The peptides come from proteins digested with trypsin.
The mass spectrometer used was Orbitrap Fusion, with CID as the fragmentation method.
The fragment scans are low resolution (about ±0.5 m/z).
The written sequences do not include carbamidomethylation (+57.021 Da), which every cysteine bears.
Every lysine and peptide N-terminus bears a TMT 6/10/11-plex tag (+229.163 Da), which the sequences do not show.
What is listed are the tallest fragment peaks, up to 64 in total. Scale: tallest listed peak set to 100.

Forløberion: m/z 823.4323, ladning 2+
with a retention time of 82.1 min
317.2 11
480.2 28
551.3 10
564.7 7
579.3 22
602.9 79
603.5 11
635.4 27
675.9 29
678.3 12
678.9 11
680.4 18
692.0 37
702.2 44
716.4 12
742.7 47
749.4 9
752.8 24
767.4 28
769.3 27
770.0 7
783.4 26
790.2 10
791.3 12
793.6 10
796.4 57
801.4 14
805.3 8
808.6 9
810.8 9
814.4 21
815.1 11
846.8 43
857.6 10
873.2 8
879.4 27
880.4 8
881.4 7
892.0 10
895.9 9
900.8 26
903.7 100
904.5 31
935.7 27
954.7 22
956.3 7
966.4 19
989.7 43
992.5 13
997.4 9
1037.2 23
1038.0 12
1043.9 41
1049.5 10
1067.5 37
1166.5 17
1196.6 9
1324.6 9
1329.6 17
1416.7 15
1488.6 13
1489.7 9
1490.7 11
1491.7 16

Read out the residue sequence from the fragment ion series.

Precursor m/z 823.4323 at 2+ works out to 1644.850 Da neutral mass.

y series, C-terminal end first, starting from the mass of water plus a proton (19.018):
y? 879.4: +860.4 = an open gap
y? 966.4: +87.0 = S
y? 1067.5: +101.1 = T
y? 1166.5: +99.0 = V
y? 1329.6: +163.1 = Y
From the final y ion to the whole peptide (MH+): 316.3 = S with the terminal +229.16

b ladder, read from the N-terminal end, beginning with a proton (1.007):
b1 317.2: +316.2 = S with the terminal +229.16
b2 480.2: +163.0 = Y
b3 579.3: +99.1 = V
b4 680.4: +101.1 = T
b5 767.4: +87.0 = S
b7 992.5: +225.1 = a mass that would fit P + Q
b8 1049.5: +57.0 = G
b9 1196.6: +147.1 = F
b10 1324.6: +128.0 = Q
Gap from the last b ion to MH+ - H2O: 303.2 = a mass that would fit F + R, or M(+15.99) + R

Partial sequence: SYVTS(225.1 Da)GFQ(303.2 Da).

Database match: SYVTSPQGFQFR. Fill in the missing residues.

Gap 225.1 -> PQ (225.111)
Gap 303.2 -> FR (303.170)
The whole peptide comes to 1644.846 Da, against 1644.850 measured.

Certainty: 99%
Explained peaks:
317.2 b(1)
480.2 b(2)
551.3 a(3)
579.3 b(3)
680.4 b(4)
749.4 b(5)-H2O
767.4 b(5)
814.4 precursor-H2O++
879.4 y(7)
880.4 y(7) iso1
966.4 y(8)
992.5 b(7)
1049.5 b(8)
1067.5 y(9)
1166.5 y(10)
1196.6 b(9)
1324.6 b(10)
1329.6 y(11)